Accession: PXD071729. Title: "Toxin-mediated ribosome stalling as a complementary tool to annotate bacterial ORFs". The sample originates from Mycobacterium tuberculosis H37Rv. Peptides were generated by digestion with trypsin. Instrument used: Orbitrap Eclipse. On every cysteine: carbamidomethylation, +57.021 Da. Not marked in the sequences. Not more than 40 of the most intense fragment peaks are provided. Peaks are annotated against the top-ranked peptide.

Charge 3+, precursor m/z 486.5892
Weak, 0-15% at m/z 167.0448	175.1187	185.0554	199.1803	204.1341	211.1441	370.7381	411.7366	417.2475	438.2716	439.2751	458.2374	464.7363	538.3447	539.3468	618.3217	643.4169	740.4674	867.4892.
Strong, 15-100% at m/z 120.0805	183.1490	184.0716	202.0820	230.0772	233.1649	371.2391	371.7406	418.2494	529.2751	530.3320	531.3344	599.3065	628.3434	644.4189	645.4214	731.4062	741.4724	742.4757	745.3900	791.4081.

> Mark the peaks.
175.12 y1 | 458.24 y4 | 529.28 y5 | 628.34 y6 | 791.41 y7 | 464.74 y8^2 | 599.31 y11^2 | 233.16 a2 | 120.08 imm. F

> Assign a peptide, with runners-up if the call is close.
* IFPATHYVAGPER [99%]
Likely co-fragmented peptide: NDPLLNVGK, 2+, precursor 485.27. Ions: 204.13 y2 | 230.08 b2 | 417.25 y4 | 530.33 y5 | 643.42 y6 | 740.47 y7